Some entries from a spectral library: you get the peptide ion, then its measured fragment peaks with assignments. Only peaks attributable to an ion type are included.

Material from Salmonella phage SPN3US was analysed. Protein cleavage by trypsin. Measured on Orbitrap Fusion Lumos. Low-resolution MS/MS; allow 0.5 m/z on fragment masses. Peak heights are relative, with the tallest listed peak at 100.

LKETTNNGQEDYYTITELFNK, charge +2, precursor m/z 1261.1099
```text
120.2 / 14 = Imm-F
129.2 / 100 = y1-H2O
147.1 / 30 = y1
242.1 / 25 = b2
261.2 / 96 = y2
353.1 / 22 = b3-H2O
371.2 / 28 = b3
408.3 / 60 = y3
454.3 / 16 = b4-H2O
472.2 / 15 = b4
521.3 / 72 = y4
650.4 / 46 = y5
669.3 / 17 = b6-H2O
687.5 / 18 = b6
751.5 / 68 = y6
752.5 / 21 = y6 iso1
801.4 / 23 = b7
858.5 / 15 = b8
864.5 / 23 = y7
965.5 / 43 = y8
986.4 / 14 = b9
1128.5 / 23 = y9
```
Certainty: confident

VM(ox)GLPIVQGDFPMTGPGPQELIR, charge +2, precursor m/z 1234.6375
```text
175.2 / 63 = y1
247.1 / 40 = b2
288.1 / 88 = y2
304.2 / 100 = b3
389.2 / 100 = a4
401.4 / 63 = y3
417.2 / 60 = b4
512.3 / 21 = y4-H2O
514.2 / 29 = b5
627.3 / 35 = b6
755.4 / 39 = y6
812.4 / 29 = y7
909.5 / 79 = y8
1026.3 / 36 = b10 or y19^2
1067.5 / 37 = y10
1295.6 / 34 = y12
```
Certainty: confident

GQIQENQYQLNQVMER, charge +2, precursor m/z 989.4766
```text
169.0 / 22 = b2-NH3
175.1 / 33 = y1
186.1 / 100 = b2
299.2 / 27 = b3
304.2 / 18 = y2
410.1 / 8 = b4-NH3
435.2 / 49 = y3
436.2 / 18 = y3 iso1
534.3 / 26 = y4
535.3 / 12 = y4 iso1
556.4 / 7 = b5
645.3 / 9 = y5-NH3
653.3 / 9 = b6-NH3
662.3 / 22 = y5
776.4 / 41 = y6
781.4 / 9 = b7-NH3
889.4 / 43 = y7
890.4 / 26 = y7 iso1
1017.4 / 30 = y8
1180.5 / 31 = y9
```
Certainty: confident

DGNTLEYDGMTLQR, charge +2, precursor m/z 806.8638
```text
173.1 / 20 = b2
175.2 / 26 = y1
269.2 / 18 = b3-H2O
287.2 / 23 = b3
303.2 / 17 = y2
370.2 / 51 = b4-H2O
388.2 / 37 = b4
389.3 / 10 = b4 iso1
399.2 / 10 = y3-NH3
416.3 / 19 = y3
483.2 / 21 = b5-H2O
501.3 / 11 = b5
517.3 / 27 = y4
613.4 / 11 = b6-NH3 or y10^2
648.4 / 12 = y5
705.4 / 92 = y6
706.4 / 11 = y6 iso1
820.4 / 55 = y7
983.5 / 100 = y8
984.4 / 15 = y8 iso1
1094.5 / 12 = y9-H2O
1112.6 / 89 = y9
1113.5 / 13 = y9 iso1
1225.6 / 26 = y10
```
Certainty: confident

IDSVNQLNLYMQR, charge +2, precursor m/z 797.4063
```text
136.1 / 32 = Imm-Y
175.2 / 46 = y1
201.1 / 54 = a2
229.2 / 65 = b2
298.2 / 62 = b3-H2O
303.3 / 22 = y2
316.2 / 62 = b3
387.2 / 23 = a4
416.2 / 36 = y3-H2O
434.2 / 52 = y3
597.3 / 49 = y4
710.4 / 32 = y5
788.4 / 66 = precursor-H2O^2
824.5 / 100 = y6
937.5 / 73 = y7
1065.5 / 36 = y8
1162.6 / 18 = y9-NH3
1179.6 / 81 = y9
```
Certainty: confident